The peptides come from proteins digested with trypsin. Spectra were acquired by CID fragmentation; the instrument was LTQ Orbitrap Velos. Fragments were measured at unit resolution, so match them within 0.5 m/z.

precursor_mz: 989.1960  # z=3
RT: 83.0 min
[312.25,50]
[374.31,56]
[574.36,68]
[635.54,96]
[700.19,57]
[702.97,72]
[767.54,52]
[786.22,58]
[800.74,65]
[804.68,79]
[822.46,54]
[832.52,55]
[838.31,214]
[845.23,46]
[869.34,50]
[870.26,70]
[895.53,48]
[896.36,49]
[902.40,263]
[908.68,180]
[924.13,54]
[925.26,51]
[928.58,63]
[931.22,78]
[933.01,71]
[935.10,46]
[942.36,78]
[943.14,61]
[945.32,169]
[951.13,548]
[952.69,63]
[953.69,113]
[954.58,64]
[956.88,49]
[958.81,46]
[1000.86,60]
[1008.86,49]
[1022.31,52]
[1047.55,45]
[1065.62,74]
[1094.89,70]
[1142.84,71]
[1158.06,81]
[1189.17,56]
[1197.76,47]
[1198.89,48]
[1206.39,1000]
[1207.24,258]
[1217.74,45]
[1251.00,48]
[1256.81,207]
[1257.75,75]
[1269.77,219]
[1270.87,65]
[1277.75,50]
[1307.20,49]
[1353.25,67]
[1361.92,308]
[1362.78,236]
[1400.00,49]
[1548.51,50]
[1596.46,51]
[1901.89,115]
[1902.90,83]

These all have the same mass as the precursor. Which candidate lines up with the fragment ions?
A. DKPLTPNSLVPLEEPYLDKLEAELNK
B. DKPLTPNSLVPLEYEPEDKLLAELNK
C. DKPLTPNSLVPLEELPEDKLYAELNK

Result: B, DKPLTPNSLVPLEYEPEDKLLAELNK. How many b and y ions does each candidate match? 14 for A, 17 for B and 13 for C.

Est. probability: 99%
Peaks accounted for: 1206.39 y21++; 951.13 y16++ or y25+++; 1361.92 y24++; 902.40 y15++ or y24-H2O+++; 1269.77 y11; 838.31 y22+++; 1256.81 y22++; 945.32 y25-NH3+++ or y25-H2O+++; 635.54 y11++; 1158.06 y20++; 1065.62 b10; 702.97 b13++; 574.36 y5; 1270.87 y11 isotope; 928.58 y8; 1000.86 y17++; 374.31 y3; 1047.55 b10-H2O